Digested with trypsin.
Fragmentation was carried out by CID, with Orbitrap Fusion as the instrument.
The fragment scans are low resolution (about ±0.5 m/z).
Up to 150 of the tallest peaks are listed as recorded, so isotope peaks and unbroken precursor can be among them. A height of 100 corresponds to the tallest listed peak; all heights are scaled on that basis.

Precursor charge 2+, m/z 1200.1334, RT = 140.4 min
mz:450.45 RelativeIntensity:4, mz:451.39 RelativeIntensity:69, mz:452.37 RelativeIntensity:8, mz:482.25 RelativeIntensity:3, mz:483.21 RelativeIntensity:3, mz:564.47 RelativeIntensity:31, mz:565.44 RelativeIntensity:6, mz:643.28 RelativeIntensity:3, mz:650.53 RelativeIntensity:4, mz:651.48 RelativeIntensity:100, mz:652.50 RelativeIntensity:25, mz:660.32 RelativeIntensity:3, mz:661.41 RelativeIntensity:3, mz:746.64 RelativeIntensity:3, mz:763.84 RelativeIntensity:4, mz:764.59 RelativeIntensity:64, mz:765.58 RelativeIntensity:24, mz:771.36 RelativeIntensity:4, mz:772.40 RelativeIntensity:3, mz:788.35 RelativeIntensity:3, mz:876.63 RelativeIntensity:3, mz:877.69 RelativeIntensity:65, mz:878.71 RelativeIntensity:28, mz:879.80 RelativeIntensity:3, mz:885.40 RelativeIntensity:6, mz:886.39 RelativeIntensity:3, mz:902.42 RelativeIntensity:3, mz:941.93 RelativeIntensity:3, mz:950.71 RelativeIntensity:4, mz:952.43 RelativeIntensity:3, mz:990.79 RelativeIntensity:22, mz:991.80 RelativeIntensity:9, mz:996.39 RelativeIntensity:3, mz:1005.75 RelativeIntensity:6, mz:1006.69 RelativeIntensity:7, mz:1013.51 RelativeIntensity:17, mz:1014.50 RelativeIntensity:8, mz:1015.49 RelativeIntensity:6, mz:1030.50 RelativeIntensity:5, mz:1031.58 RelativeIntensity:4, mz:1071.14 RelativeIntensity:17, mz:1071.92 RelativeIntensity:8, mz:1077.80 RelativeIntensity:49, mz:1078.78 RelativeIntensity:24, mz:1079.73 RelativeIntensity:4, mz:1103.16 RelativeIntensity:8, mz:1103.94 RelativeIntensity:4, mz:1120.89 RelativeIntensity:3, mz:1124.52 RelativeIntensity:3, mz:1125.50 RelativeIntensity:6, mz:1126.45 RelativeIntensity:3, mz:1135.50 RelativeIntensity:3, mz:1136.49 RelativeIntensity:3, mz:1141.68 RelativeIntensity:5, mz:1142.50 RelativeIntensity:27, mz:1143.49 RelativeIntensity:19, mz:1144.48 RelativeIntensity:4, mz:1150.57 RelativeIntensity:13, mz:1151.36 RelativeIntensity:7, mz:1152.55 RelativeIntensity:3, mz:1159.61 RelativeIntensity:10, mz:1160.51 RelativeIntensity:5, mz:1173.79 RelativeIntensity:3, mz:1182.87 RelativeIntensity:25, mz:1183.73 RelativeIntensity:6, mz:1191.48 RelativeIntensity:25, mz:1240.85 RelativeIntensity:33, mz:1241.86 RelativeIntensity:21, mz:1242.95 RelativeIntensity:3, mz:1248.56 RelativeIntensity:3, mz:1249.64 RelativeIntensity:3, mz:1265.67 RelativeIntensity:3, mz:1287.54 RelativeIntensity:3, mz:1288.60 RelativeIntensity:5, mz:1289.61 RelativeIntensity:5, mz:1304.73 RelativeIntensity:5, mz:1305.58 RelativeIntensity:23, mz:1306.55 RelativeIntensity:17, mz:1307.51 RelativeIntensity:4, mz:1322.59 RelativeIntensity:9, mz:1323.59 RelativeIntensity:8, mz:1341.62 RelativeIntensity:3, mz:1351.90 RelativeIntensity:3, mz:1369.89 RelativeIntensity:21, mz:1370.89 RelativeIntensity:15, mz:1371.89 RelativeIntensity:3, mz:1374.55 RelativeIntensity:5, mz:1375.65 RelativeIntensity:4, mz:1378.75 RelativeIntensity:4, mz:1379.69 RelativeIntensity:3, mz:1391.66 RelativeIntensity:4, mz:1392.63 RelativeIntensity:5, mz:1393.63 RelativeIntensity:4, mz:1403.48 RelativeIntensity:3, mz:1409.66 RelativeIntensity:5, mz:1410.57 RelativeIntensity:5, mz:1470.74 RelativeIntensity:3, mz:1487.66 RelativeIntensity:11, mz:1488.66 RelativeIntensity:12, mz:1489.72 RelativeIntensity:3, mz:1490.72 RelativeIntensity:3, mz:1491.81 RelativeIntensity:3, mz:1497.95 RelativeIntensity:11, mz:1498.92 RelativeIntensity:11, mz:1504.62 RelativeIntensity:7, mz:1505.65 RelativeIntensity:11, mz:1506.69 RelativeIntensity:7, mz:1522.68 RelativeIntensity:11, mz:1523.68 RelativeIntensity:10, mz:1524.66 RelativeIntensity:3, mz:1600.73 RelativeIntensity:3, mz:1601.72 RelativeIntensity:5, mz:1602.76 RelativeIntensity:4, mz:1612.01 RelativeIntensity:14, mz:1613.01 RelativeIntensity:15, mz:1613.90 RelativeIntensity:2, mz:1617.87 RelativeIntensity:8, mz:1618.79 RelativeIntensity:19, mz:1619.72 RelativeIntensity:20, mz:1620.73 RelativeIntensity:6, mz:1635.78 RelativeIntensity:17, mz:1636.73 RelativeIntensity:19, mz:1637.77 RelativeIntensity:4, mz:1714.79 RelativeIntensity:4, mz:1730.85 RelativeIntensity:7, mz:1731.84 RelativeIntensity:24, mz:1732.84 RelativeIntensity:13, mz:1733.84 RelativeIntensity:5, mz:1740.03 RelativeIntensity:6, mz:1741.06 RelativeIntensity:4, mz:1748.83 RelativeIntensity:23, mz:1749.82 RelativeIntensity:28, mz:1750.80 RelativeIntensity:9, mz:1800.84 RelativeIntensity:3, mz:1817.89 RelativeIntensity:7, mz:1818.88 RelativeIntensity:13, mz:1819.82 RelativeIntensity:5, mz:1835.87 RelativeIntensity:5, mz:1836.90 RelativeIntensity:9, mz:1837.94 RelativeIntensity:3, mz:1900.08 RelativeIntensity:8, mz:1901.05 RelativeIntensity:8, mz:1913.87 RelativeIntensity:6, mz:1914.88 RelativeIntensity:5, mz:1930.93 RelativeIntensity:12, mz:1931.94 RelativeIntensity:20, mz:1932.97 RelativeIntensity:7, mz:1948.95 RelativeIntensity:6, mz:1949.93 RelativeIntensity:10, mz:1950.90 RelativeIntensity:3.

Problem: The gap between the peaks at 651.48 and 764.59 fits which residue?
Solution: The spacing comes out at 113.11. That corresponds to leucine or isoleucine (L/I), residue mass 113.08.

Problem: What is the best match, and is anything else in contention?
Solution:
1. QEIEC(+57.02)QNQEYSLLLSIK(+304.21) (confidence 0.99)

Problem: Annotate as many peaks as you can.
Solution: 651.48 y3, 451.39 y1, 877.69 y5, 764.59 y4, 1077.80 y7, 1240.85 y8, 564.47 y2, 878.71 y5 M+1, 1749.82 b14 M+1, 1142.50 b9-NH3, 652.50 y3 M+1, 1191.48 parent-H2O^2, 1731.84 b14-NH3, 1078.78 y7 M+1, 765.58 y4 M+1, 1748.83 b14, 1305.58 b10-NH3, 990.79 y6, 1369.89 y9, 1241.86 y8 M+1, 1931.94 b16-NH3, 1619.72 b13-NH3 M+1, 1618.79 b13-NH3, 1143.49 b9-NH3 M+1, 1636.73 b13 M+1, 1635.78 b13, 1013.51 b8-NH3, 1306.55 b10-NH3 M+1, 1370.89 y9 M+1, 1613.01 y11 M+1, 1612.01 y11, 1818.88 b15-NH3, 1732.84 b14-NH3 M+1, 1930.93 b16-H2O, 1522.68 b12, 1497.95 y10, 1498.92 y10 M+1, 1505.65 b12-NH3, 1523.68 b12 M+1, 1159.61 b9, 1322.59 b10, 991.80 y6 M+1, 1014.50 b8-NH3 M+1, 1901.05 y13 M+1, 1617.87 b13-H2O, 452.37 y1 M+1, 1900.08 y13, 1323.59 b10 M+1, 1932.97 b16-NH3 M+1, 1817.89 b15-H2O, 1504.62 b12-H2O, 1506.69 b12-NH3 M+1, 1730.85 b14-H2O, 1948.95 b16, 885.40 b7-NH3, 565.44 y2 M+1, 1740.03 y12, 1835.87 b15, 1392.63 b11-NH3, 1160.51 b9 M+1, 1410.57 b11 M+1, 1030.50 b8, 1409.66 b11, 1819.82 b15-NH3 M+1, 1741.06 y12 M+1, 771.36 b6-NH3, 1393.63 b11-NH3 M+1, 1031.58 b8 M+1, 1391.66 b11-H2O, 746.64 y4-H2O, 660.32 b5, 886.39 b7-NH3 M+1, 482.25 b4-H2O, 1351.90 y9-H2O, 643.28 b5-NH3, 902.42 b7, 788.35 b6